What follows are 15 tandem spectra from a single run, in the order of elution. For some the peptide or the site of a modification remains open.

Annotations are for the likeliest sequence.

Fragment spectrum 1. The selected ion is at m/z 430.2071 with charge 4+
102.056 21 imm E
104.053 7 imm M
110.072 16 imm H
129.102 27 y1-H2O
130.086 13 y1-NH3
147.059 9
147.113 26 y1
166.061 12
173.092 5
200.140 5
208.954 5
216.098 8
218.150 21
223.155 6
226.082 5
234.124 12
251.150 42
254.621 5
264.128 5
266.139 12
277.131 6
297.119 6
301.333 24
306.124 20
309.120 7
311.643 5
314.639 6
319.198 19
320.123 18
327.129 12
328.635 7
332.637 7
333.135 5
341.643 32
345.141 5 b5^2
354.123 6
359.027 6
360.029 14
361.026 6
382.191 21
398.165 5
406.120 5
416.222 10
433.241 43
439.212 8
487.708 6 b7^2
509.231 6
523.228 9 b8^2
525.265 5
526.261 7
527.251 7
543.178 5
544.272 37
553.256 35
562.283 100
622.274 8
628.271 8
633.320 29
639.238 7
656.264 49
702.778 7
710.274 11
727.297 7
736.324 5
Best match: HEQM(ox)FREAVNQANK
Probability correct: 60%
Runners-up: something unlisted (40%)
Another precursor seems to contribute: IHMGNCAENTAK, charge 3, m/z 430.20; its peaks: 218.15: y2, 251.15: b2, 319.20: y3, 382.19: b3, 433.24: y4, 439.21: b4, 553.26: b5, 562.28: y5, 633.32: y6, 656.26: b6, 727.30: b7

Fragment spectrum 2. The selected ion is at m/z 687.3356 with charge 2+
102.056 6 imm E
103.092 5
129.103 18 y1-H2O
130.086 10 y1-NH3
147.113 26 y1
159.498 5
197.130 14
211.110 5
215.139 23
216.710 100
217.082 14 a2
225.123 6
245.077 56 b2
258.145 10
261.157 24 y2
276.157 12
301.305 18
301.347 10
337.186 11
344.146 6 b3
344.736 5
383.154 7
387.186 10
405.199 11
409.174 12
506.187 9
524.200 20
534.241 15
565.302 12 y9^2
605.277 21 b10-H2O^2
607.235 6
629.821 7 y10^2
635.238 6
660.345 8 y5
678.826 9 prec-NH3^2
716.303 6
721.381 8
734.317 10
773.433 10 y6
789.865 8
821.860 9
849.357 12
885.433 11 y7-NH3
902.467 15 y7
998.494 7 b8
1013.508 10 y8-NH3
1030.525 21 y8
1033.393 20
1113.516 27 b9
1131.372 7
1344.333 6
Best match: DEVQELRQDNK
Probability correct: 99%

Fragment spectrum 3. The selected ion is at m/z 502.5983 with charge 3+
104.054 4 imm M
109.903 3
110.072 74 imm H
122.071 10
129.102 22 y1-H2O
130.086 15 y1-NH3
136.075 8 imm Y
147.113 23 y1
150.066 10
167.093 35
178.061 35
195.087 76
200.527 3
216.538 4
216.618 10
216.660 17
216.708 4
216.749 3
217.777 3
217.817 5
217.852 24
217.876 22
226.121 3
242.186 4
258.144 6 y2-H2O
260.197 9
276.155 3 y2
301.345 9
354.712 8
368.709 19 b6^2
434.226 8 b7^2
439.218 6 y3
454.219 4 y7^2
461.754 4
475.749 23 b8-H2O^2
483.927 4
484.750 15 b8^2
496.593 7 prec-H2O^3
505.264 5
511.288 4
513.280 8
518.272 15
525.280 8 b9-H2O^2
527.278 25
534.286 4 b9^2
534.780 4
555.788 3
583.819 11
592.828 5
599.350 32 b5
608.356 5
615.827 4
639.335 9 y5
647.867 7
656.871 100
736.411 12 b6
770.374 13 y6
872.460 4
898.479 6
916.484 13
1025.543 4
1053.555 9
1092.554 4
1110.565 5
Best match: LRTVEHMTVYEK
Probability correct: 99%

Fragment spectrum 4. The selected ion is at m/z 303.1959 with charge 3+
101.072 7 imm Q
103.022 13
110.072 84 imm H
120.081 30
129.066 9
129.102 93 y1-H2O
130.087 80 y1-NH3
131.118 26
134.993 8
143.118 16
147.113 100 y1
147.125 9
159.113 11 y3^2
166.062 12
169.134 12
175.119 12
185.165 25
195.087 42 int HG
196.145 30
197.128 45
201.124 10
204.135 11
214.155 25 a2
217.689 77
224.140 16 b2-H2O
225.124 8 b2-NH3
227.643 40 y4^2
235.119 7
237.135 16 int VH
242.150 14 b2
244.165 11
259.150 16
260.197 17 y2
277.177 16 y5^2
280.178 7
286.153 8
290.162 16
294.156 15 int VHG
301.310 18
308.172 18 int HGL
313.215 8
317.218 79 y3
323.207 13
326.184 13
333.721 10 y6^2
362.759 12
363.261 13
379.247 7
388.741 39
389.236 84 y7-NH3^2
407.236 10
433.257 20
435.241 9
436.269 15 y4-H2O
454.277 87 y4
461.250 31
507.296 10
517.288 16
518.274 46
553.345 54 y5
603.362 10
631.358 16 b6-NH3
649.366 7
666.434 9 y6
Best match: IQLVHGLK
Probability correct: 98%

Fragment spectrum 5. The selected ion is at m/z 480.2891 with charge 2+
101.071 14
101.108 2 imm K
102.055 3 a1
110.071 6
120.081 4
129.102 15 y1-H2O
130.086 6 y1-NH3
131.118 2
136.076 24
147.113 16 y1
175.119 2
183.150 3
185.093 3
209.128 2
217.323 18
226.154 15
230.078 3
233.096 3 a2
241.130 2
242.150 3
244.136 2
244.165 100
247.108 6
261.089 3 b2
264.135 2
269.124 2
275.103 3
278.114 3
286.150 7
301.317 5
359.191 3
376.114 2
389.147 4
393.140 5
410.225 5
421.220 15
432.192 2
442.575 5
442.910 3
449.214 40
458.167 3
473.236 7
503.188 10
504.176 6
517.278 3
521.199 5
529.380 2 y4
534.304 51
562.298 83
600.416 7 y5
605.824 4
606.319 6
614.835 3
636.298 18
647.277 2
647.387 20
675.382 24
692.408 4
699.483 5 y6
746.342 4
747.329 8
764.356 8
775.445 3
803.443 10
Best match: EMVALLRK
Probability correct: 90%
Another precursor seems to contribute: REYLLQYNDPK, charge 3, m/z 480.25; its peaks: 244.17: y2, 286.15: b2, 359.19: y3, 449.21: b3, 473.24: y4, 562.30: b4, 636.30: y5, 675.38: b5, 764.36: y6, 803.44: b6

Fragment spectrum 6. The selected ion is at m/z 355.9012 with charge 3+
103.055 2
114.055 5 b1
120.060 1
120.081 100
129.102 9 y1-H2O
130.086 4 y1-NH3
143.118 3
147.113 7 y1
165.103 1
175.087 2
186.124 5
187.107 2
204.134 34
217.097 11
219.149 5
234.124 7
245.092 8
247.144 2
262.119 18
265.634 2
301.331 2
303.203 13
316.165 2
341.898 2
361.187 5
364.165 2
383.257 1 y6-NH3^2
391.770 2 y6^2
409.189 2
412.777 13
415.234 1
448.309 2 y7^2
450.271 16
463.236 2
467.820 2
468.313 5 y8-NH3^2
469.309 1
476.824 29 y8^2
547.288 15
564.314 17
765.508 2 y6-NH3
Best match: (ac)-AGLPRRIIK
Probability correct: 99%

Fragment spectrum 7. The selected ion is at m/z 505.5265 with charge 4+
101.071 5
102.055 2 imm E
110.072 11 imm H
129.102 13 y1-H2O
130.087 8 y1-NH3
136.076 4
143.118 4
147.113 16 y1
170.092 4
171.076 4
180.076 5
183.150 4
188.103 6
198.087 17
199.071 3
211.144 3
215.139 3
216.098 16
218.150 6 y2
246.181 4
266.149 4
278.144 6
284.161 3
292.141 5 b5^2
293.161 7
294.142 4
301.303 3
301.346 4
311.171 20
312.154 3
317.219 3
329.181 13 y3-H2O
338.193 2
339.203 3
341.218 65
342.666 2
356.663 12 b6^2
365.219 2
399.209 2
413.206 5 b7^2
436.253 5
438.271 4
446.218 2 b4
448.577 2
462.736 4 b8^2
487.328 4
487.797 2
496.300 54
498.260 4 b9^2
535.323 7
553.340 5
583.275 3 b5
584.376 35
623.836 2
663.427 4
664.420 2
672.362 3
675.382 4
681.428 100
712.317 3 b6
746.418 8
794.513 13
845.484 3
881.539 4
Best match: RAMSHEIVALNSHLLEAK
Probability correct: 90%
Another precursor seems to contribute: QSLPPGLAVK, charge 2, m/z 505.30; its peaks: 216.10: b2, 246.18: y2, 317.22: y3, 584.38: y6, 681.43: y7, 794.51: y8, 881.54: y9

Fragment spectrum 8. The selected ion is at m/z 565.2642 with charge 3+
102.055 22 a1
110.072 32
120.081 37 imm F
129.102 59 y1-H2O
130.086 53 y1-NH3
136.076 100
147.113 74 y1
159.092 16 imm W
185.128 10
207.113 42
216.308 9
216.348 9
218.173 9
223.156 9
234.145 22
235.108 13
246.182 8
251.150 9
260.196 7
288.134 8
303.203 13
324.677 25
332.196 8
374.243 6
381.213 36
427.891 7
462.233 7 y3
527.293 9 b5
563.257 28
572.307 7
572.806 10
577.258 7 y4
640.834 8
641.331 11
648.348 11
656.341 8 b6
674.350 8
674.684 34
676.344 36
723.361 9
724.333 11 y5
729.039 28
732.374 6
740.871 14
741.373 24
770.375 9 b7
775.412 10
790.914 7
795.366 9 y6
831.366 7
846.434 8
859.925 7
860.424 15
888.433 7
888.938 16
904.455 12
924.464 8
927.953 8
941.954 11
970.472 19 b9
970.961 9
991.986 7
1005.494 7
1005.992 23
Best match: ERGIAENEAFDWEK
Probability correct: 99%
Another precursor seems to contribute: AYGRDIVEAHYRACLYAGVK, charge 4, m/z 564.54; its peaks: 235.11: b2, 246.18: y2, 303.20: y3, 563.26: b5, 676.34: b6, 775.41: b7, 904.46: b8

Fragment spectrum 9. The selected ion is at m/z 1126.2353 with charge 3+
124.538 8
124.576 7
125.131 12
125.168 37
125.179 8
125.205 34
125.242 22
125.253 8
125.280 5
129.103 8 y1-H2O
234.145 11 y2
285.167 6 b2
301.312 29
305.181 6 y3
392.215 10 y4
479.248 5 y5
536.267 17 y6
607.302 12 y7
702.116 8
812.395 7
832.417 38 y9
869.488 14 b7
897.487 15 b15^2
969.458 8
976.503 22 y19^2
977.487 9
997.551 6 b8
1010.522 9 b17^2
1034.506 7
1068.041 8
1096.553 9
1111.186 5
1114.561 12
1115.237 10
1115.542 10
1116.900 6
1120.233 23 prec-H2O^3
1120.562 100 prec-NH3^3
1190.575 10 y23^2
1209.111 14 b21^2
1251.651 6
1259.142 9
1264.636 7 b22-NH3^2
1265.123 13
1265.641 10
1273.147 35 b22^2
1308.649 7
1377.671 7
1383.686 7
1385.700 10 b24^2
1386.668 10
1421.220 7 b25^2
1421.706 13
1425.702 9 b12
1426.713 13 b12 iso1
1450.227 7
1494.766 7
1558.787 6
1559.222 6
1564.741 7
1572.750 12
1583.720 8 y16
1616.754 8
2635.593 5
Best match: QRLQVMIQPSEDIVRPENGPEQPQAGSSASK
Probability correct: 90%

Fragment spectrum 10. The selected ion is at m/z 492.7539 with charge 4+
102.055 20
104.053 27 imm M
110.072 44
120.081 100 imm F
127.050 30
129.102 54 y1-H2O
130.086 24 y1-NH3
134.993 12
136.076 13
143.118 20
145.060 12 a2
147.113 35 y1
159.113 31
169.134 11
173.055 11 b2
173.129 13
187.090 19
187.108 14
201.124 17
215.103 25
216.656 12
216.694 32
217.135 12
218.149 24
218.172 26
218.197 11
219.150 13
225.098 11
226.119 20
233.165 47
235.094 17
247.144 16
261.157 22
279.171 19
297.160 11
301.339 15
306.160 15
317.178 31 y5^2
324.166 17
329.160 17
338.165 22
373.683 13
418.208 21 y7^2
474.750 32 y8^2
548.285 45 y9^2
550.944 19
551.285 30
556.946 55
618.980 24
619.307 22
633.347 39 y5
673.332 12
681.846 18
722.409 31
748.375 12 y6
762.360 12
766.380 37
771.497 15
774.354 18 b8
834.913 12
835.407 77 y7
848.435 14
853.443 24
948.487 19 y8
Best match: GDGM(ox)RGLAVFISDIRNCK
Probability correct: 90%

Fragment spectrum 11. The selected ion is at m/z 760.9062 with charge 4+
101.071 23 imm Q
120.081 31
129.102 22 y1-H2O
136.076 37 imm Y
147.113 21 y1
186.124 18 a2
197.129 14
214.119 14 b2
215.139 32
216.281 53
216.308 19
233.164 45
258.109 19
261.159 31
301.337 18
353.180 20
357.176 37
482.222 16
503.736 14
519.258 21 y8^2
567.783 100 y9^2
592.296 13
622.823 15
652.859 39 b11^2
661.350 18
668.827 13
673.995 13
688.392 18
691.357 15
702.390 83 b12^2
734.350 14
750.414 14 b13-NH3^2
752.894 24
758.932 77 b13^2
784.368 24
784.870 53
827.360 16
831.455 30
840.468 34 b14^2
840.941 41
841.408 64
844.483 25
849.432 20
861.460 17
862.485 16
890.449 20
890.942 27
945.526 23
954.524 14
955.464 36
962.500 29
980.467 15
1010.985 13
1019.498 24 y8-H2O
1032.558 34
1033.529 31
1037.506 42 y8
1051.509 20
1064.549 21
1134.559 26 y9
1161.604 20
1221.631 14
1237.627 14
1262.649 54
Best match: NVVHELRITNQVIYLNPPIEECRYK
Probability correct: 90%

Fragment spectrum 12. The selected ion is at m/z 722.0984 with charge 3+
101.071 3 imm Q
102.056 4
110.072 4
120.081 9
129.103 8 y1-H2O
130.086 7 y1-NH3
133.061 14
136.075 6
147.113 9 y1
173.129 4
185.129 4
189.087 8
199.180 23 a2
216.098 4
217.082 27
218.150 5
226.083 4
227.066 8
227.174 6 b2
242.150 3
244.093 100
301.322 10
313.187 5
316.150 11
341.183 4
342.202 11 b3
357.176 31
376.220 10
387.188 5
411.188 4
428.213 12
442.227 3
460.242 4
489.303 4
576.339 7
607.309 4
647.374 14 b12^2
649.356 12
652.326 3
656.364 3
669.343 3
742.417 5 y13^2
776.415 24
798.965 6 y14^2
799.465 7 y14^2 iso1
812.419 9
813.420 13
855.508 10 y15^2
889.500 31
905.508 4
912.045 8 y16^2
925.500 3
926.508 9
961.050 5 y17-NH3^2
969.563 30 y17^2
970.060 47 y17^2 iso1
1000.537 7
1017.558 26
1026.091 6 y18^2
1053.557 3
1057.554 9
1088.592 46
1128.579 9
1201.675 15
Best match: IIDLIIPRGSSQLVRDIQK
Probability correct: 90%
Another precursor seems to contribute: DQIAQLEASLSAAK, charge 2, m/z 722.89; its peaks: 218.15: y2, 244.09: b2, 357.18: b3, 376.22: y4, 428.21: b4, 489.30: y5, 576.34: y6, 776.42: y8, 889.50: y9, 1017.56: y10, 1088.59: y11, 1201.68: y12

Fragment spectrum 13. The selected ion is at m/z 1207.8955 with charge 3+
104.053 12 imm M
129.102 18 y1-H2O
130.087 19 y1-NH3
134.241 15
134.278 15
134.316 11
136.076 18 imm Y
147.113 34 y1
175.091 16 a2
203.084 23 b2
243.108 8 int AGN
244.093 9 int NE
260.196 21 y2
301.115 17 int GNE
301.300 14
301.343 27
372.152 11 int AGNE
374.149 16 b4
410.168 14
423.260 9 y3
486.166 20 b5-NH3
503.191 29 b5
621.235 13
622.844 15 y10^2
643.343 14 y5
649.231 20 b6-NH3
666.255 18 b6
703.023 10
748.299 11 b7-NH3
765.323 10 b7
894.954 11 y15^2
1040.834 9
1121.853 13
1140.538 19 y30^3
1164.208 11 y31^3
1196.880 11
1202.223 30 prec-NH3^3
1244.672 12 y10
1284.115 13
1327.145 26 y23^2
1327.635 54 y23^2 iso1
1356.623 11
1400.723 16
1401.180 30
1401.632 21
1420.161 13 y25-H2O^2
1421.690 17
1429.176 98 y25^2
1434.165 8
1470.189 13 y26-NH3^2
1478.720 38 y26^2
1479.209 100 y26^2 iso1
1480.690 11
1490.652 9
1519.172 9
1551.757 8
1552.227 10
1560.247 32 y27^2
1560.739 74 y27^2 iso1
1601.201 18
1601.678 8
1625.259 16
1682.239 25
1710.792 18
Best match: MAGNEYVGFSNATFQSERESGDRNFAIGYYLK
Probability correct: 90%

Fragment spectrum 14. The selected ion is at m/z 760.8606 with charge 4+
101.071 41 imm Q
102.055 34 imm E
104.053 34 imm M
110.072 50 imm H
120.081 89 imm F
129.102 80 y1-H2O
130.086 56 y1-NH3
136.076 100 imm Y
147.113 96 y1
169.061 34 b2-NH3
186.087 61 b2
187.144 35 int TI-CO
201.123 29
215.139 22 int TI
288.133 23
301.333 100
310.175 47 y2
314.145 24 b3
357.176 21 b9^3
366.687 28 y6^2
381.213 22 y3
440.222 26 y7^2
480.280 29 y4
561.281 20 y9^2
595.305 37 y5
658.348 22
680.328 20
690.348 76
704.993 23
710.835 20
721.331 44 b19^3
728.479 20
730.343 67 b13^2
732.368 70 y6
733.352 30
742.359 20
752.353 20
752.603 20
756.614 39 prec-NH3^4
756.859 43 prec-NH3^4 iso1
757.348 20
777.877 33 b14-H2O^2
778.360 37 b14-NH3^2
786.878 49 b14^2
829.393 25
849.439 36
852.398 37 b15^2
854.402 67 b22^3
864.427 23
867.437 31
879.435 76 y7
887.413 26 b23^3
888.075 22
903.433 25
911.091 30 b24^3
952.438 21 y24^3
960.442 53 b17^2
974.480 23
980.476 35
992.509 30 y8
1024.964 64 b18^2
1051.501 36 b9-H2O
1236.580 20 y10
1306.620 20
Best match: GQQYHEIGRSMATIMTDEIFHDVAYK
Probability correct: 99%

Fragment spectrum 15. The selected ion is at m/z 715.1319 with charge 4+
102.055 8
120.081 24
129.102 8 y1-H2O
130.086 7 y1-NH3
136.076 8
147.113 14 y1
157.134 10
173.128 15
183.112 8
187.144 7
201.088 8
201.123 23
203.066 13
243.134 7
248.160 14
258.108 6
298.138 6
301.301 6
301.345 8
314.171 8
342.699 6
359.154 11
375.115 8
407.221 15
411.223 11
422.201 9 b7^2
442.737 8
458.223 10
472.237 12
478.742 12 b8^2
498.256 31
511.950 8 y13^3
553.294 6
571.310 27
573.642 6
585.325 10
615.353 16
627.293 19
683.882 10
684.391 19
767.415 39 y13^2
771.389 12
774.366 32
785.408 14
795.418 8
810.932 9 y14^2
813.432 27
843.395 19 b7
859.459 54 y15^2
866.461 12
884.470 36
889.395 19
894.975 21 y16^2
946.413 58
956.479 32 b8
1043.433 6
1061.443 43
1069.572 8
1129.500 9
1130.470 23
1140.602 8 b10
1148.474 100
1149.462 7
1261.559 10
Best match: DQRNTLDLIAPSPADVQHWVQGLRK
Probability correct: 90%
Another precursor seems to contribute: VTEQLIEAISNGDFESYTK, charge 3, m/z 715.35; its peaks: 201.12: b2, 248.16: y2, 411.22: y3, 458.22: b4, 498.26: y4, 571.31: b5, 627.29: y5, 684.39: b6, 774.37: y6, 813.43: b7, 884.47: b8, 889.40: y7, 946.41: y8

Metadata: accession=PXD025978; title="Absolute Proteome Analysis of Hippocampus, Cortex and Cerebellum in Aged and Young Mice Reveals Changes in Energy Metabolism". The sample comes from Mus musculus. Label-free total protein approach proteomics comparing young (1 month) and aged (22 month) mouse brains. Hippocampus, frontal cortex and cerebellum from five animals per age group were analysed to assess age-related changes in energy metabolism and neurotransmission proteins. Conditions of this sample: strain: C57BL/10J; extract: SDS lysate, MED FASP LysC and trypsin digest. Proteins were cut into peptides with trypsin. Spectra were recorded on Q Exactive HF using HCD fragmentation.